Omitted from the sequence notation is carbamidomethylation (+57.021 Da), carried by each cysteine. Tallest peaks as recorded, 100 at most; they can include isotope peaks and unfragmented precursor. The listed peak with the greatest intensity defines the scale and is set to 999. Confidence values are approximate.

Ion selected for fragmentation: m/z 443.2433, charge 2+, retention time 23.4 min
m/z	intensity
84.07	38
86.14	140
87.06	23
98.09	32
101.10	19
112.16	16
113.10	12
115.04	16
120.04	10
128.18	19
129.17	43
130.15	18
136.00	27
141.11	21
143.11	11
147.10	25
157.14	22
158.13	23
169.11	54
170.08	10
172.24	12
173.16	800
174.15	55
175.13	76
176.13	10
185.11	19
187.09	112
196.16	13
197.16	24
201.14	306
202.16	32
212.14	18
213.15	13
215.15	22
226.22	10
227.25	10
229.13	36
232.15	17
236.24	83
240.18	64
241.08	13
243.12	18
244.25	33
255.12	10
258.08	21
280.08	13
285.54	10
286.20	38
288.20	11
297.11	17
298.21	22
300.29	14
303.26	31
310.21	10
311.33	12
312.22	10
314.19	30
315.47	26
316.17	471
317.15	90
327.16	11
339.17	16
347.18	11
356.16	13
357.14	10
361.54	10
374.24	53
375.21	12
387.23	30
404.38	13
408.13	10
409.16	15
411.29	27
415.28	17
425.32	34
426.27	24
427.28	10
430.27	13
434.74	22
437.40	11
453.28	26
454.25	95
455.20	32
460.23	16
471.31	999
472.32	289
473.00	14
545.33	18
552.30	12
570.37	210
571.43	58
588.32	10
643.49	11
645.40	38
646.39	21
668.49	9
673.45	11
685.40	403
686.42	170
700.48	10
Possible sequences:
- SLDVPAAGR - very strong, 99%
Molecular formula: C37H64N12O13; Calculated mass: 884.4716 Da; Mass error: +0.5 ppm; Intensity explained: 73%; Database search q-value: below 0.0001; Source protein: Uncharacterized protein (TGME49_226990, S8EXS4); Taxon: Toxoplasma gondii; Order taken from the database: S1-L2, A7-G8
Peak labels: 86.14 = immonium L/I, 157.14 = y1-18, 158.13 = y1-17, 173.16 = a2, 175.13 = y1, 201.14 = b2, 215.15 = y2-17, 236.24 = y5^2+, 298.21 = b3-18, 303.26 = y3, 316.17 = b3, 374.24 = y4, 375.21 = y4 iso1, 387.23 = a4, 453.28 = y5-18, 454.25 = y5-17, 455.20 = y5-17 iso1, 471.31 = y5, 472.32 = y5 iso1, 570.37 = y6, 571.43 = y6 iso1, 685.40 = y7, 686.42 = y7 iso1

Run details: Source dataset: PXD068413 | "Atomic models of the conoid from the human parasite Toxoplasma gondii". Sample: Toxoplasma gondii. Cryo-EM structures of the Toxoplasma gondii conoid complexes were determined and conoid proteins identified. Proteomics of isolated conoid preparations (gel-separated, pooled sections) supported protein identification; a single run is deposited. The enzyme used for digestion was trypsin. Note that the instrument was Orbitrap Eclipse. Fragment m/z values are accurate only to about 0.5.